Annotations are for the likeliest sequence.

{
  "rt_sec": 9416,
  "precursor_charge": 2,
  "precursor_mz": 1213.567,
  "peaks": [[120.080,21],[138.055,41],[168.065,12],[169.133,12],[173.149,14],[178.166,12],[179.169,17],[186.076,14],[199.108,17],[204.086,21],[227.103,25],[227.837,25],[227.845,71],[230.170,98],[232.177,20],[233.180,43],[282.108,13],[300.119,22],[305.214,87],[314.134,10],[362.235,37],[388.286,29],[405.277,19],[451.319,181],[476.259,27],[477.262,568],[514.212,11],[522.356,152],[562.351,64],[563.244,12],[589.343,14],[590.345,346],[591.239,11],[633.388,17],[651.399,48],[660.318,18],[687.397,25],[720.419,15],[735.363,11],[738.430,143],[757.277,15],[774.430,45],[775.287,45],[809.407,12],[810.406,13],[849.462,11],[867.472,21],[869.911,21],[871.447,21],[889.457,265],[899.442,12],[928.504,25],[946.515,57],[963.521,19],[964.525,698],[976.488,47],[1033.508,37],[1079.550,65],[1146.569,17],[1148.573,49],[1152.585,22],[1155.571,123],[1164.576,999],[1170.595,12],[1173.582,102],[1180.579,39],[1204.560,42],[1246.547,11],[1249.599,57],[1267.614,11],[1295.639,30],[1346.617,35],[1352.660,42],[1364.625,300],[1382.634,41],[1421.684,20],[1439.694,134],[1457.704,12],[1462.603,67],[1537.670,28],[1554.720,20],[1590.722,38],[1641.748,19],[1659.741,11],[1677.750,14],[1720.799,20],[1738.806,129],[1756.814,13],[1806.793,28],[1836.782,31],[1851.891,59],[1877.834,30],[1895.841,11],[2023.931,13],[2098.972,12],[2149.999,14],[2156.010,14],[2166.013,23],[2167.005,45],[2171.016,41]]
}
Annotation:
| m/z | ion |
|---|---|
| 120.080 | imm F |
| 199.108 | int PE-CO |
| 227.103 | int PE |
| 282.108 | int PSD-H2O |
| 300.119 | int PSD |
| 305.214 | cleaved tag |
| 314.134 | int PES |
| 362.235 | b1 |
| 451.319 | y1 |
| 477.262 | b2 |
| 514.212 | int PESEA |
| 522.356 | y2 |
| 562.351 | a3 |
| 590.345 | b3 |
| 591.239 | int PSDSGF |
| 633.388 | y3-H2O |
| 651.399 | y3 |
| 687.397 | b4 |
| 720.419 | y4-H2O |
| 738.430 | y4 |
| 774.430 | b5 |
| 849.462 | y5-H2O |
| 867.472 | y5 |
| 869.911 | y14-H3PO4++ |
| 871.447 | b6-H2O |
| 889.457 | b6 |
| 946.515 | y6-H2O |
| 964.525 | y6 |
| 976.488 | b7 |
| 1033.508 | b8 |
| 1079.550 | y7 |
| 1148.573 | y8-H3PO4 |
| 1152.585 | a9 |
| 1164.576 | p-H3PO4++ |
| 1180.579 | b9 |
| 1204.560 | p-H2O++ |
| 1246.547 | y8 |
| 1249.599 | b10-H3PO4 |
| 1295.639 | y9-H3PO4 |
| 1352.660 | y10-H3PO4 |
| 1364.625 | b11-H3PO4 |
| 1439.694 | y11-H3PO4 |
| 1462.603 | b11 |
| 1537.670 | y11 |
| 1554.720 | y12-H3PO4 |
| 1590.722 | b13-H3PO4 |
| 1641.748 | y13-H3PO4 |
| 1677.750 | b14-H3PO4 |
| 1738.806 | y14-H3PO4 |
| 1806.793 | b15-H3PO4 |
| 1836.782 | y14 |
| 1851.891 | y15-H3PO4 |
| 1877.834 | b16-H3PO4 |
Putative peptide: (+304.21)-GDLPSDSGFS(+79.97)DPESEAK(+304.21), 99%
Mods: a TMTpro tag on the N-terminus, phosphorylation on S10 and a TMTpro tag on K17; Monoisotopic mass: 2425.1183 Da; Share of listed intensity explained: 81%; Bond coverage: 16 of 16; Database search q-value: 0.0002; Protein: Histone-lysine N-methyltransferase, H3 lysine-79 specific (DOT1L, Q8TEK3); Residues: 1026-1042; Taxon: Homo sapiens; Order taken from the database: none

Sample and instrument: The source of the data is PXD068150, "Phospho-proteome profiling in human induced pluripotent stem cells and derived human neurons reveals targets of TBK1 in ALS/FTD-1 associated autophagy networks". Sample from Homo sapiens. Enzymatic digestion was performed using trypsin. The spectra were recorded with HCD fragmentation.